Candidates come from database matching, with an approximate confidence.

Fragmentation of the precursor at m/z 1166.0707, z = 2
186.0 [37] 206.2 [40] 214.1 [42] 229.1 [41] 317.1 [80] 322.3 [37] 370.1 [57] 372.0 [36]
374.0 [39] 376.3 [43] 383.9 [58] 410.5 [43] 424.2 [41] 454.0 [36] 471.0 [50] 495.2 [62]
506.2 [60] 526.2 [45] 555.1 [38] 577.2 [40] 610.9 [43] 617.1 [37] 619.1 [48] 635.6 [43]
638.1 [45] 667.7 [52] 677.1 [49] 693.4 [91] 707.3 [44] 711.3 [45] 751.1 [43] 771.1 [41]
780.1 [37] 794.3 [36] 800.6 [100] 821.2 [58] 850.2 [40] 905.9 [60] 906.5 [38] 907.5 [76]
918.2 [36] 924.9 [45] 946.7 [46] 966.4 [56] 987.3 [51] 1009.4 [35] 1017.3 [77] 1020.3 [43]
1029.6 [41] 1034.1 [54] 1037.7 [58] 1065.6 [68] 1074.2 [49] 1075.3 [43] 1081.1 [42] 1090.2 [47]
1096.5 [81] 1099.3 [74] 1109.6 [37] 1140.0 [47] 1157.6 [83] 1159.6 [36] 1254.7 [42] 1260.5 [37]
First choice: AILAHIYHHAMHDNWFQAR
ID confidence: 95%
PTMs: none | Molecular formula: C107H151N33O25S | Theoretical neutral mass: 2330.1280 Da | Precursor error: -0.5 ppm | Share of listed intensity explained: 12% | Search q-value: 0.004 | Protein: Eukaryotic translation initiation factor 3 subunit C (eIF3c, A1ZAX1) | Protein's organism: Drosophila melanogaster | Measured neutral mass: 2330.127 Da | Order not fixed by the main ion series: A1-L3, A4-H5, Y7-H9, A10-D13, W15-F16, Q17-R19
Explained peaks:
y16++ 1017.3
b5 506.2
y6 821.2
b6 619.1
y10++ 638.1
y5 707.3
y3 374.0

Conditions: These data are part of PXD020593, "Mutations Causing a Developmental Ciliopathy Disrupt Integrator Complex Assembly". Organisms in this study: Drosophila melanogaster and Homo sapiens. The study identifies INTS13 germline variants in families with an oral-facial-digital ciliopathy and tests how they affect Integrator complex assembly. These runs are affinity pull-downs from nuclear extracts of S2 cells expressing tagged wild-type INTS13, the two patient-derived INTS13 variants, or INTS15, compared with control pull-downs, to identify co-purifying Integrator subunits. Nuclear extracts, anti-FLAG agarose immunoprecipitation, S-Trap digestion with trypsin; nanoLC-MS/MS on C18 PepMap column, Orbitrap Fusion, positive mode top-speed DDA with ion-trap CID MS/MS, label free. Recorded for this sample: strain: S2. Digest: trypsin. Instrument used: Orbitrap Fusion. Fragment masses are of low resolution, good to about 0.5 m/z.